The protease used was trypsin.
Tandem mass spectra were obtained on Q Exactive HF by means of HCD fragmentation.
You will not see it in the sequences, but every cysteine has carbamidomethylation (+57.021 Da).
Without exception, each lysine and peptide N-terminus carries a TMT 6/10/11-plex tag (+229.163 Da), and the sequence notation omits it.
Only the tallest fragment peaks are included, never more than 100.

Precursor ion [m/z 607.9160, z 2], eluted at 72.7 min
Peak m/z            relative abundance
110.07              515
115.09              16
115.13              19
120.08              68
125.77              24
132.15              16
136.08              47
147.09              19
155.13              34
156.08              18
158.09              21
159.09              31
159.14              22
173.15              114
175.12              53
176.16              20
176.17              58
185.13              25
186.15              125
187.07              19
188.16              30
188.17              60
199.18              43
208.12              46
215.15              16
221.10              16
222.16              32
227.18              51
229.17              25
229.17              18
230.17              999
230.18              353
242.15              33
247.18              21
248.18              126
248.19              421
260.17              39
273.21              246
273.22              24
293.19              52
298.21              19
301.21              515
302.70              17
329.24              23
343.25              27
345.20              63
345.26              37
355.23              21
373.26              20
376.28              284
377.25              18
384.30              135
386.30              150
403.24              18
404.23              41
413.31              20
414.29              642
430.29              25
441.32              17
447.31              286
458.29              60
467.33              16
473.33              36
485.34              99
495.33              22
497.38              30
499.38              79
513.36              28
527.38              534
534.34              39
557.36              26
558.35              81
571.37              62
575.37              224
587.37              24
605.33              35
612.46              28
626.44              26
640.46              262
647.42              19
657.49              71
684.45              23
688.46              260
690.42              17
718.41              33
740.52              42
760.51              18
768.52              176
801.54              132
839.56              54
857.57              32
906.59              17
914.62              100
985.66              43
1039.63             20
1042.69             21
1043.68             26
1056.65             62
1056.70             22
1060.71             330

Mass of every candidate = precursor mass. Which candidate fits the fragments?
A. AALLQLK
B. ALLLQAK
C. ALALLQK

Chosen: B (ALLLQAK).

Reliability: 0.99
Fragment annotation: [(199.18, "internal LL-CO"), (227.18, "internal LL"), (230.17, "cleaved tag"), (242.15, "internal LQ"), (273.21, "a(1)"), (301.21, "b(1)"), (355.23, "internal LLQ"), (376.28, "y(1)"), (386.30, "a(2)"), (414.29, "b(2)"), (447.31, "y(2)"), (499.38, "a(3)"), (527.38, "b(3)"), (557.36, "y(3)-H2O"), (558.35, "y(3)-NH3"), (575.37, "y(3)"), (612.46, "a(4)"), (640.46, "b(4)"), (688.46, "y(4)"), (740.52, "a(5)"), (768.52, "b(5)"), (801.54, "y(5)"), (839.56, "b(6)"), (914.62, "y(6)")]